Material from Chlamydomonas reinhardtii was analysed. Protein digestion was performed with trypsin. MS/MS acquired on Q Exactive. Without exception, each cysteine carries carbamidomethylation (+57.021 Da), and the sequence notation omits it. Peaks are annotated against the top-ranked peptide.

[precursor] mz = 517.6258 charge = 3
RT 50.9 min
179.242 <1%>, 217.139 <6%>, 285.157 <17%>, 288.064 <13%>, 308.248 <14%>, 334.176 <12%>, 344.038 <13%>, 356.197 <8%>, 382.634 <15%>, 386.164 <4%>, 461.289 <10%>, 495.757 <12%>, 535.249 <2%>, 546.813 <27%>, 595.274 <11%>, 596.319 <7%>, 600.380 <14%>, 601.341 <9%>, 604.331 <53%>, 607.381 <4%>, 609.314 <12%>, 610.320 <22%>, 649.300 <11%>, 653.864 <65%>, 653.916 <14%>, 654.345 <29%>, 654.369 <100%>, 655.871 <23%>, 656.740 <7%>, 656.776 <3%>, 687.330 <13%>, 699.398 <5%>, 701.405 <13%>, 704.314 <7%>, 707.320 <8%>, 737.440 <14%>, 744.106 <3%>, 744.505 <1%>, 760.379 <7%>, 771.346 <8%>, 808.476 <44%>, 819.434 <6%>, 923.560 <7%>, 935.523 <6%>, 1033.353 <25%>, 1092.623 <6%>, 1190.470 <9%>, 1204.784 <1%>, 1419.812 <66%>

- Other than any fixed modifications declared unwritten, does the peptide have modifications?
  No, there is none to report.

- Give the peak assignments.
    600.380 y5
  737.440 y6 +H
  808.476 y7 +A
  461.289 y8^2+ +L
  1092.623 y10 +GN
  546.813 y10^2+
  604.331 y11^2+ +D
  653.864 y12^2+ +V
  1419.812 y13 +L
  701.405 y13-H2O^2+
  217.139 a2
  285.157 internal GNL
  386.164 internal VDGN
  654.369 y12^2+ isotope

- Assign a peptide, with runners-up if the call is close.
  - MLVDGNLAHNVLVR: 0.99

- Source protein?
  NADH dehydrogenase [ubiquinone] 1 alpha subcomplex subunit 12 (CHLRE_11g467767v5, Q6UP31), residues 31 to 44.